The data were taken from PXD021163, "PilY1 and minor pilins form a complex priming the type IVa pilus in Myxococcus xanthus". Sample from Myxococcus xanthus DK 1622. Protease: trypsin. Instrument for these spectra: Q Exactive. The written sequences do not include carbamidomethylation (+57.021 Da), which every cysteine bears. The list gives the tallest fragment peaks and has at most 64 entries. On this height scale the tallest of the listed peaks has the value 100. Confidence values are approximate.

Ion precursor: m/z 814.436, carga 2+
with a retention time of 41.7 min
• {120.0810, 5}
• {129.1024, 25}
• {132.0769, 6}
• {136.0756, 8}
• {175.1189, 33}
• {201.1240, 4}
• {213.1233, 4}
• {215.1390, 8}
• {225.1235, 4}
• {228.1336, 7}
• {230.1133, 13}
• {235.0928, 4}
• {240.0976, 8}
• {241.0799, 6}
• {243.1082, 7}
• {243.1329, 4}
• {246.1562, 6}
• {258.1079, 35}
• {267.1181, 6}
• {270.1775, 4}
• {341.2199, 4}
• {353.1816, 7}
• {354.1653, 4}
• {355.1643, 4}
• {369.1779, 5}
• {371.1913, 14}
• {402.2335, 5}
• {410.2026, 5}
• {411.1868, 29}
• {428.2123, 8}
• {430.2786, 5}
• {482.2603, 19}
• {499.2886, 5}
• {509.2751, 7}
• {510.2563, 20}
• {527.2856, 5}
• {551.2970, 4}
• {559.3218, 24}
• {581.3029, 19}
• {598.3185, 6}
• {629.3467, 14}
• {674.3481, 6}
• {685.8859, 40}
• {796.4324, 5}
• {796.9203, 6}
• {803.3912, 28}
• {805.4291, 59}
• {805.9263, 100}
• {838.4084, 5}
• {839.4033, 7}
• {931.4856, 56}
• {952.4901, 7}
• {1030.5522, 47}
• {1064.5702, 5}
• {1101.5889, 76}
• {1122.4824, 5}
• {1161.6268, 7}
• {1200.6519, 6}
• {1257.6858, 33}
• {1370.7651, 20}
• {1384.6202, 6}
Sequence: QELGVAVKEDEALAR
Estimated probability: 0.99
Matched intensity: 83% | Bonds covered: 12 of 14 | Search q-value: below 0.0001 | Protein: FKBP-type peptidyl-prolyl isomerase, trigger factor family (MXAN_1178, Q1DD35)
Fragment annotation: 175.1189 y1; 215.1390 internal EL-28; 225.1235 internal EL-18; 228.1336 internal GVA; 230.1133 a2; 240.0976 b2-18; 241.0799 b2-17; 243.1329 internal EL; 246.1562 y2; 258.1079 b2; 341.2199 internal LGVA; 353.1816 b3-18; 354.1653 b3-17; 371.1913 b3; 410.2026 b4-18; 411.1868 b4-17; 428.2123 b4; 430.2786 y4; 499.2886 a5; 509.2751 b5-18; 510.2563 b5-17; 527.2856 b5; 551.2970 y10^2+; 559.3218 y5; 581.3029 b6-17; 598.3185 b6; 629.3467 y12^2+; 674.3481 y6; 685.8859 y13^2+; 803.3912 y7; 805.4291 precursor-18^2+; 805.9263 precursor-17^2+; 931.4856 y8; 1030.5522 y9; 1101.5889 y10; 1200.6519 y11; 1257.6858 y12; 1370.7651 y13